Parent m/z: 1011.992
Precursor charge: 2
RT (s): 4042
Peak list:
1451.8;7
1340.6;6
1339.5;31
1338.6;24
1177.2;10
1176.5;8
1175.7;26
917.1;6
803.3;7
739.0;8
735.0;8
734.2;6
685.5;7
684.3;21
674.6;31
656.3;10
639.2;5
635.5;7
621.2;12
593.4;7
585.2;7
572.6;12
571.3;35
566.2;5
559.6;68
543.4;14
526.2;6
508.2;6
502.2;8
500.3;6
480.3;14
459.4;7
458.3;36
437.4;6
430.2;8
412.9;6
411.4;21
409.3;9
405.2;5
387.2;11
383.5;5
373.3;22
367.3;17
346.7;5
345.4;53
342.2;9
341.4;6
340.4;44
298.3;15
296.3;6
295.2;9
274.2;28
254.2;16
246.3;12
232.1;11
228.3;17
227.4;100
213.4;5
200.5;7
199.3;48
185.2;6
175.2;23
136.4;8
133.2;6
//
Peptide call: ILIAC(cam)LYEENEDGEVVR isolated at M+1 [fairly confident, 85%]; else other [doubtful, 15%]
Formula: C87H140N22O31S
Calculated monoisotopic mass: 2020.9776 Da
Matched intensity: 56%
Protein: Vesicular inhibitory amino acid transporter (Slc32a1, O35633)
Taxon: Mus musculus
Fragment matches: 227.4 b2+ | 559.6 y5+ | 199.3 a2+ | 340.4 b3+ | 571.3 b5+ | 674.6 y6+ | 274.2 y2+ | 1175.7 y10+ | 1338.6 y11+ | 175.2 y1+ | 373.3 y3+ | 684.3 b6+ | 411.4 b4+ | 543.4 a5+ | 656.3 y6-H2O+ or a6+ | 136.4 Imm-Y | 1176.5 y10+ iso1 | 502.2 y4+ | 685.5 b6+ iso1 | 1451.8 y12+ | 803.3 y7+ | 383.5 a4+

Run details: The sample was obtained from Mus musculus. Experimental condition: material: retina; genotype: RhoP23H/WT heterozygous; health: retinitis pigmentosa model (autosomal dominant). Peptides were produced with trypsin as the protease. Acquisition: HCD on Orbitrap Fusion Lumos. The fragment scans are low resolution (about ±0.5 m/z).